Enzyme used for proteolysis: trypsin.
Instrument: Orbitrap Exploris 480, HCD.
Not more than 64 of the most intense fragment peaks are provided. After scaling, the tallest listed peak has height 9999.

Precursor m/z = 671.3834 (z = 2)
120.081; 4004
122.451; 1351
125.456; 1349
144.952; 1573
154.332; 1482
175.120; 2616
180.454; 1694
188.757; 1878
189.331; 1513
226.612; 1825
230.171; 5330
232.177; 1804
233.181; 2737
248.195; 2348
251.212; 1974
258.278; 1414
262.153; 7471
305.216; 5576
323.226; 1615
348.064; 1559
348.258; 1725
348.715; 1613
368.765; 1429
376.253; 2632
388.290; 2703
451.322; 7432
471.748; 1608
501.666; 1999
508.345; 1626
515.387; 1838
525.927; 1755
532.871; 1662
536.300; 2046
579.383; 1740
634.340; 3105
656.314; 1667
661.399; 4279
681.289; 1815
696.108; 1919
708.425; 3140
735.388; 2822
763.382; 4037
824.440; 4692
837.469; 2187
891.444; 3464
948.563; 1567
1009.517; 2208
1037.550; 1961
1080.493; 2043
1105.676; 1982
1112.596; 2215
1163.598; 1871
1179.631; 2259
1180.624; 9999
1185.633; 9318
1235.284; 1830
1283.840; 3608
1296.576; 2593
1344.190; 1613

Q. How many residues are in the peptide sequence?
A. Number of residues: 7.

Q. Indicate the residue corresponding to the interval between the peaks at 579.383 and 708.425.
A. It works out to 129.042, which fits glutamate (E) (residue mass 129.043).

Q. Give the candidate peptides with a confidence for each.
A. [TMTpro]-AEEEAGK[TMTpro] (99%)

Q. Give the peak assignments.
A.
  451.322 y1
  305.216 cleaved tag
  763.382 b4
  891.444 b6
  708.425 y4
  634.340 b3
  735.388 a4
  376.253 b1
  837.469 y5
  579.383 y3
  348.258 a1
  508.345 y2

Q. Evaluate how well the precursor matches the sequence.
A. From the calculated m/z, 671.3789, an error of +6.7 ppm follows.

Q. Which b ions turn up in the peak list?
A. b1, b3, b4 and b6.

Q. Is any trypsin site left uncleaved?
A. No.

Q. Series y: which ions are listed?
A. y1, y2, y3, y4 and y5.